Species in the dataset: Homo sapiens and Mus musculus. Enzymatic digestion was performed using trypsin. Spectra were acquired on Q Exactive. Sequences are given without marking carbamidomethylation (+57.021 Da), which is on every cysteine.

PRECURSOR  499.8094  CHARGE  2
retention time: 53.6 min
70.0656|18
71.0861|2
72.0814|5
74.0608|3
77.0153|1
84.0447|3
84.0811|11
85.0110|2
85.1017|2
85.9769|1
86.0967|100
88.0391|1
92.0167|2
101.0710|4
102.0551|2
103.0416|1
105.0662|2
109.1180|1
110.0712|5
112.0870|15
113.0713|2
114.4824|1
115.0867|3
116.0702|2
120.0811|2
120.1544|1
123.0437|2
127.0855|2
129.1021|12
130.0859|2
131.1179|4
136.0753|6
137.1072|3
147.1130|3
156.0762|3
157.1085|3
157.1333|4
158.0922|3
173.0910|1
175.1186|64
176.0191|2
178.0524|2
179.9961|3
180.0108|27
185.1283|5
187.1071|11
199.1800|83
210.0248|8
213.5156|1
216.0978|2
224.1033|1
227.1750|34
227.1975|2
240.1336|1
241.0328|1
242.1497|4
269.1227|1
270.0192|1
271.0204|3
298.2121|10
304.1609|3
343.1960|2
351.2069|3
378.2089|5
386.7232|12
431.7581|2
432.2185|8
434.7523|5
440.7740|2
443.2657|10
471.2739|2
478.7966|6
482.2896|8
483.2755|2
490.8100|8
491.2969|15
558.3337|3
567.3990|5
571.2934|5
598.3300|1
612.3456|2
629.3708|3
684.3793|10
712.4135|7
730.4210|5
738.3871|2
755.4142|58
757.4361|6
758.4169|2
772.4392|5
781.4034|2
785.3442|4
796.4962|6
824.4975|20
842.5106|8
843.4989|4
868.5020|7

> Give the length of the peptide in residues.
It has 8 residues.

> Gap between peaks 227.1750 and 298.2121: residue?
The interval measures 71.0371 and matches alanine (A), residue mass 71.0371.

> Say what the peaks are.
175.1186 → y1+ +R
304.1609 → y2+ +E
432.2185 → y3+ +Q
351.2069 → y5++ +LR
772.4392 → y6+ +A
386.7232 → y6++
443.2657 → y7++ +I
227.1750 → b2+ +LI
298.2121 → b3+ +A
567.3990 → b5+ +LR
824.4975 → b7+ +QE
157.1085 → y1-H2O+
158.0922 → y1-NH3+
571.2934 → y4-NH3+
684.3793 → y5-NH3+
755.4142 → y6-NH3+
378.2089 → y6-NH3++
868.5020 → y7-NH3+
434.7523 → y7-NH3++
199.1800 → a2+
491.2969 → precursor-NH3++
157.1333 → internal IA-CO
185.1283 → internal IA
84.0447 → imm. E-H2O
86.0967 → imm. L/I
101.0710 → imm. Q
102.0551 → imm. E
112.0870 → imm. R-NH3

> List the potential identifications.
{"LIALRQER": "95%"}

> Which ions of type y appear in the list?
y1, y2, y3, y5, y6 and y7.

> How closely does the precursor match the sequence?
Error in ppm: +1.0 (calculated m/z 499.8089).